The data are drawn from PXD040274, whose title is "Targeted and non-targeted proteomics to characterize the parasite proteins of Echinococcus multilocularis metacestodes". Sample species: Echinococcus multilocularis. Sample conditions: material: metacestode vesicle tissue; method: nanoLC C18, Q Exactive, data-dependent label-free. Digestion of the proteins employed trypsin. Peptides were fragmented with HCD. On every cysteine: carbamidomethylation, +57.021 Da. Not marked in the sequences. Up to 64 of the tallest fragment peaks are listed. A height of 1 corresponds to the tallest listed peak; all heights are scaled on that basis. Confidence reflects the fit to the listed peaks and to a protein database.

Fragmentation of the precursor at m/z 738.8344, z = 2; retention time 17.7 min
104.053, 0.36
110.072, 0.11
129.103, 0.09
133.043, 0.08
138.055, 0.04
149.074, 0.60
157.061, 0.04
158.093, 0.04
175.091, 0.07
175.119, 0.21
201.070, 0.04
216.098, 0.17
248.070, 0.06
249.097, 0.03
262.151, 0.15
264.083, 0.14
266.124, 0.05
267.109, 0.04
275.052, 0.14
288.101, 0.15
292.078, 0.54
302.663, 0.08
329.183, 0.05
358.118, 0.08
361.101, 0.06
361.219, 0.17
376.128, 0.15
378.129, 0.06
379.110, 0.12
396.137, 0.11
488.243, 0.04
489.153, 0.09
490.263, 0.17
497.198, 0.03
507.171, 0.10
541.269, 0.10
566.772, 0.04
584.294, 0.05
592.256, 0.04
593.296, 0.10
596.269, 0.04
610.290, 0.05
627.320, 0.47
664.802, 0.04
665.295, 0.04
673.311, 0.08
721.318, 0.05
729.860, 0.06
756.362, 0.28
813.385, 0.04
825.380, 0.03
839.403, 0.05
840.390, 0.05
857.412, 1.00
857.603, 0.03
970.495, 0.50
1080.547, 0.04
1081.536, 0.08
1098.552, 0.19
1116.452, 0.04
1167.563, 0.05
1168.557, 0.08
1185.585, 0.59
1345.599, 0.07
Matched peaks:
- 175.119: y_1 +R
- 262.151: y_2 +S
- 361.219: y_3 +V
- 490.263: y_4 +E
- 627.320: y_5 +H
- 756.362: y_6 +E
- 857.412: y_7 +T
- 970.495: y_8 +I
- 1098.552: y_9 +Q
- 1185.585: y_10 +S
- 593.296: y_10++
- 673.311: y_11++ +C
- 292.078: b_2 +MC
- 379.110: b_3 +S
- 507.171: b_4 +Q
- 1116.452: b_9
- 158.093: y_1-NH3
- 610.290: y_5-NH3
- 839.403: y_7-H2O
- 840.390: y_7-NH3
- 1080.547: y_9-H2O
- 1081.536: y_9-NH3
- 541.269: y_9-NH3++
- 1168.557: y_10-NH3
- 584.294: y_10-H2O++
- 664.802: y_11-NH3++
- 361.101: b_3-H2O
- 264.083: a_2
- 216.098: SQ internal
- 248.070: CS internal
- 249.097: EH-H2O internal
- 267.109: EH internal
- 329.183: SQI internal
- 358.118: CSQ-H2O internal
- 376.128: CSQ internal
- 497.198: TEHE internal
- 104.053: M immonium
- 110.072: H immonium
- 133.043: C(cam) immonium
ID: MCSQITEHEVSR (prob. 99%)
PTMs: only the fixed ones | Share of listed intensity explained: 76% | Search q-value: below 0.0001 | Source protein: Mitochondrial-processing peptidase subunit beta (EmuJ_000113700, A0A087VZ00) | Position in protein: 370-381 | Order not shown by the fragments: none